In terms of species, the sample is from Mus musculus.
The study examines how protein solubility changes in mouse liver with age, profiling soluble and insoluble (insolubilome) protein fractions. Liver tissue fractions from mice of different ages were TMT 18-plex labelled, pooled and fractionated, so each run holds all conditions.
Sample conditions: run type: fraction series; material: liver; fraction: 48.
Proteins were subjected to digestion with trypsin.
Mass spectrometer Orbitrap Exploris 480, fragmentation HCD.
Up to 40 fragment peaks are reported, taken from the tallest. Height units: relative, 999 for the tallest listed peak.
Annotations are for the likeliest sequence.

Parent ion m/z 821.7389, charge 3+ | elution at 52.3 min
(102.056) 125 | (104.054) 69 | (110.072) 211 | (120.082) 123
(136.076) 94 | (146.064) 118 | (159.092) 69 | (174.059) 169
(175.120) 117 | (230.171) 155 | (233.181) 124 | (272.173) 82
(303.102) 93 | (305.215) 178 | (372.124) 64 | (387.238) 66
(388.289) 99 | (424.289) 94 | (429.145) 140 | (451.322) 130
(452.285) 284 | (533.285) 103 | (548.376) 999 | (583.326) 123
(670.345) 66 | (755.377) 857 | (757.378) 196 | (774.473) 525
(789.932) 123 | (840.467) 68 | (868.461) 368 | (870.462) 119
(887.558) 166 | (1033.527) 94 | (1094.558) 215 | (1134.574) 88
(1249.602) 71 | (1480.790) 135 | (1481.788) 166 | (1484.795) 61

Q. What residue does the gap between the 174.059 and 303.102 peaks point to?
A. They sit 129.043 apart, and that matches glutamate (E) (residue mass 129.043).

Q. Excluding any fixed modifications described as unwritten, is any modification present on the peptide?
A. Yes, this peptide carries acetylation on the N-terminus and a TMTpro tag on K8.

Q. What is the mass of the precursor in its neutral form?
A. Computed: 2462.195 Da. Method: (m/z − 1.00728) × 3.

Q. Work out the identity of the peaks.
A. 175.12 y1 +R; 272.17 y2 +P; 533.29 y4 +FN; 670.35 y5 +H; 757.38 y6 +S; 870.46 y7 +L; 1033.53 y8 +Y; 1134.57 y9 +T; 1249.60 y10 +D; 174.06 b1 +(ac)-M; 303.10 b2 +E; 372.12 b3-H2O; 429.15 b4-H2O; 146.06 a1; 102.06 imm E; 104.05 imm M; 110.07 imm H; 120.08 imm F; 136.08 imm Y; 305.22 tag ion

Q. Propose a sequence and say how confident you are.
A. (ac)-MESGFTSK(tmtpro)DTYLSHFNPR [99%]
Probably co-isolated: (tmtpro)-FMGDLPEPK(tmtpro) (2+), giving 451.32 y1; 548.38 y2; 583.33 b2; 755.38 b4; 774.47 y4; 868.46 b5; 887.56 y5; 1094.56 b7